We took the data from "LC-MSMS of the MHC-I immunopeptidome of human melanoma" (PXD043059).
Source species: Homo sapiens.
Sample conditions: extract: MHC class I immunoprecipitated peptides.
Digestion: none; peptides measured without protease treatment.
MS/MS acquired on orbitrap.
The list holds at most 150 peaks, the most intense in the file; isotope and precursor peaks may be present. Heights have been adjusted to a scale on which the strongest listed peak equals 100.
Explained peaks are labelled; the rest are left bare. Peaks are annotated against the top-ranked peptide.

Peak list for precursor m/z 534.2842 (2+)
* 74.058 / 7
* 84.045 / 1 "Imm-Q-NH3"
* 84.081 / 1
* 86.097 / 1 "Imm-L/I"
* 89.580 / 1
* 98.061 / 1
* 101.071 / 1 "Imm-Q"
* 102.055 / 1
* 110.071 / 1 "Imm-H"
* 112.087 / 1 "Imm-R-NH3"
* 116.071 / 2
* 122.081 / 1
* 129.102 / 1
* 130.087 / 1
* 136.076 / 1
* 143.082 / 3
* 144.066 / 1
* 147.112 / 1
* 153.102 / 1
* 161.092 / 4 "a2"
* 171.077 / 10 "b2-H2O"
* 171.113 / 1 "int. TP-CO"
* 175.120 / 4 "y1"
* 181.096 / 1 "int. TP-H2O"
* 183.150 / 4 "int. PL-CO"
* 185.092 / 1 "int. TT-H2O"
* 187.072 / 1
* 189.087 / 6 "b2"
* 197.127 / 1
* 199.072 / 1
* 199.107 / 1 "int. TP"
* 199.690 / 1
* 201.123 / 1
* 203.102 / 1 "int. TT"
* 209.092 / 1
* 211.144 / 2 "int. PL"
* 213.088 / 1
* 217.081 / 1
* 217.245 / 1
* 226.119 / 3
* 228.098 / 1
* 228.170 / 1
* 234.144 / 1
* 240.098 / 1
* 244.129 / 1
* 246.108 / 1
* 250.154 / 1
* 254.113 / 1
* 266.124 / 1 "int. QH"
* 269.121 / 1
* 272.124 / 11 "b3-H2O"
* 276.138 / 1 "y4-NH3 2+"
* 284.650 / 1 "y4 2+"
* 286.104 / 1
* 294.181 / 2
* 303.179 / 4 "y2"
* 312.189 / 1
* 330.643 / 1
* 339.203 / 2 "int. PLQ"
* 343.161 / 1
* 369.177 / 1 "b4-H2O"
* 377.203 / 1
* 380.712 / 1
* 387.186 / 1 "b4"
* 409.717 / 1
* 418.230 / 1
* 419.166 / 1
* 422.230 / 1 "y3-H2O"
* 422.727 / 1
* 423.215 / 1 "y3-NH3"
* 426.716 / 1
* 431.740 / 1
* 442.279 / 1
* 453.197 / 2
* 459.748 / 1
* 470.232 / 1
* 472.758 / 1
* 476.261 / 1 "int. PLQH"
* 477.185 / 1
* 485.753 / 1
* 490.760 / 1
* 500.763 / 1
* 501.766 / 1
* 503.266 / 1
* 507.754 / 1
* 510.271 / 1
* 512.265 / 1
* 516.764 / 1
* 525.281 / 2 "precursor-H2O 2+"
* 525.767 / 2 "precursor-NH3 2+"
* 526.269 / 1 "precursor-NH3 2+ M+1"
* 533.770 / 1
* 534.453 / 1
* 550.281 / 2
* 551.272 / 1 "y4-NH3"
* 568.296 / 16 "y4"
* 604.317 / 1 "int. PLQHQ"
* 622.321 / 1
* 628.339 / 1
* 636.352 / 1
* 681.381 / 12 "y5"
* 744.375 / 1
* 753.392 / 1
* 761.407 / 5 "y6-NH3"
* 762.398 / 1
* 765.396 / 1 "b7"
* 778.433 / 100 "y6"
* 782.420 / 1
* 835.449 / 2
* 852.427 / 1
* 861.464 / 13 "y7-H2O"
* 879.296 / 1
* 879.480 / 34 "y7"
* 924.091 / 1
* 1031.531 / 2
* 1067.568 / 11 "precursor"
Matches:
1) STTPLQHQR, probability 0.99
Formula: C44H74N16O15; Precursor error: +1.8 ppm; Bonds covered: 6 of 8; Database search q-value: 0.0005; Protein's organism: Homo sapiens; Stretches of unproven order: S1-T2, Q6-H7